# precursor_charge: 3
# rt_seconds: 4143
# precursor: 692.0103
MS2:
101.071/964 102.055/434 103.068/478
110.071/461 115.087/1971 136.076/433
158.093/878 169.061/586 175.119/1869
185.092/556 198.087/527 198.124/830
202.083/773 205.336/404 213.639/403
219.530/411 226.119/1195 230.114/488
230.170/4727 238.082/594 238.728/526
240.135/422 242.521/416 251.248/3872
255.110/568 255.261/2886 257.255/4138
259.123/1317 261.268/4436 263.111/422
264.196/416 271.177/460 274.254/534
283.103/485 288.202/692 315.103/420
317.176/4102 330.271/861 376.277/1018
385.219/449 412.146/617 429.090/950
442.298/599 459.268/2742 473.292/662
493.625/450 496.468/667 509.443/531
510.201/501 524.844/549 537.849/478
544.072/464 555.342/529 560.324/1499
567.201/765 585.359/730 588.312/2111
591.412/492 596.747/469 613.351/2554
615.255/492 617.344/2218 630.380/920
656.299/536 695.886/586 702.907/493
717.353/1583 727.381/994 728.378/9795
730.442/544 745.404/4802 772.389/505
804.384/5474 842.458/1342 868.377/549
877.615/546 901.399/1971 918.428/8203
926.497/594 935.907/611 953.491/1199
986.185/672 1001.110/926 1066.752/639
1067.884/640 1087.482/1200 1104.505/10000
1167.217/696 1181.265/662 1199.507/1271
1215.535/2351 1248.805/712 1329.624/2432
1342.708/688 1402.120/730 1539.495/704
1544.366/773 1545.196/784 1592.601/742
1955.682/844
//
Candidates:
1. QGSK(+229.16)DPQWNSEEGNLR	very strong, 99%
Modified residues: a TMT 6/10/11-plex tag on K4
Formula: C84[13C]4H137N26[15N]O31
Monoisotopic mass: 2073.0078 Da
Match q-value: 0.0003
Neutral mass: 2073.009 Da
Stretches of unproven order: Q1-K4, G13-N14
Annotated peaks: 101.071 (a1) | 102.055 (imm E) | 158.093 (a2) | 169.061 (b2-NH3) | 175.119 (y1) | 198.124 (PQ-CO internal) | 202.083 (NS internal) | 226.119 (PQ internal) | 230.170 (tag ion) | 255.110 (b3-H2O) | 271.177 (y2-NH3) | 288.202 (y2) | 385.219 (y3-NH3) | 459.268 (y4) | 473.292 (K(+229.16)D internal) | 560.324 (SK(+229.16)D internal) | 588.312 (y5) | 613.351 (b4-NH3) | 617.344 (GSK(+229.16)D internal) | 630.380 (b4) | 717.353 (y6) | 728.378 (b5-NH3) | 745.404 (b5) | 804.384 (y7) | 842.458 (b6) | 901.399 (y8-NH3) | 918.428 (y8) | 953.491 (b7-NH3) | 1087.482 (y9-NH3) | 1104.505 (y9) | 1215.535 (y10-NH3) | 1329.624 (y11)

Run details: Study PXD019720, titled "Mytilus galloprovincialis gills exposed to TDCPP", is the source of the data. The sample was taken from Mytilus galloprovincialis. Digestion was done with trypsin. Mass spectrometer used: LTQ Orbitrap Elite.